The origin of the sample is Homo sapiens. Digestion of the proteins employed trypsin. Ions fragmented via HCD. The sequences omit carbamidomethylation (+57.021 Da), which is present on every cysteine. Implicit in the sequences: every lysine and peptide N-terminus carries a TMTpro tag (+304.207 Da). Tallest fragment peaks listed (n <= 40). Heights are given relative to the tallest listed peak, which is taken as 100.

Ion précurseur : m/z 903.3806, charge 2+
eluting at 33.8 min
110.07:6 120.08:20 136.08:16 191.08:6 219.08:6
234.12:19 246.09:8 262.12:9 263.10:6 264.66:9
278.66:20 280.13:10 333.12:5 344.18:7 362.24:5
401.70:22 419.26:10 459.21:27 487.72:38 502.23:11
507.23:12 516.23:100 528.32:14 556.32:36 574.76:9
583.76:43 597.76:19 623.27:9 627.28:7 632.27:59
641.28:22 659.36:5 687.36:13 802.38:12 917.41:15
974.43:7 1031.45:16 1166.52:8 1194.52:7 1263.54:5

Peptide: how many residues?
Number of residues: 14.

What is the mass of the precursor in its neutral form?
Evaluating 2 × (m/z − 1.00728) gives 1804.747 Da.

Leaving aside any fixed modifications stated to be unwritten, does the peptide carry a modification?
None.

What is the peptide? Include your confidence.
GGHMDDGGYSMNFN
ID confidence: 99%
Alternative assignments: none found

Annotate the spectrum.
110.07 Imm-H
120.08 Imm-F
136.08 Imm-Y
191.08 int SM-CO
219.08 int SM
246.09 int MN
262.12 y2-H2O
263.10 y2-NH3
280.13 y2
333.12 int SMN
362.24 b1
419.26 b2
487.72 b7²⁺
507.23 b8-H2O²⁺
516.23 b8²⁺
528.32 a3
556.32 b3
597.76 b9²⁺
632.27 b10-H2O²⁺
641.28 b10²⁺
659.36 a4
687.36 b4
802.38 b5
917.41 b6
974.43 b7
1031.45 b8
1166.52 a9
1194.52 b9
1263.54 b10-H2O

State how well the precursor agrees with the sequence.
Theory gives m/z 903.3808; the error is then -0.2 ppm.

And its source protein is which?
RNA-binding motif protein, X chromosome (RBMX, P38159), residues 126 to 139 (not unique: other genes encoding it, 1).

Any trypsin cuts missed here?
Zero.

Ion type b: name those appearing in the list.
b1, b2, b3, b4, b5, b6, b7, b8, b9 and b10.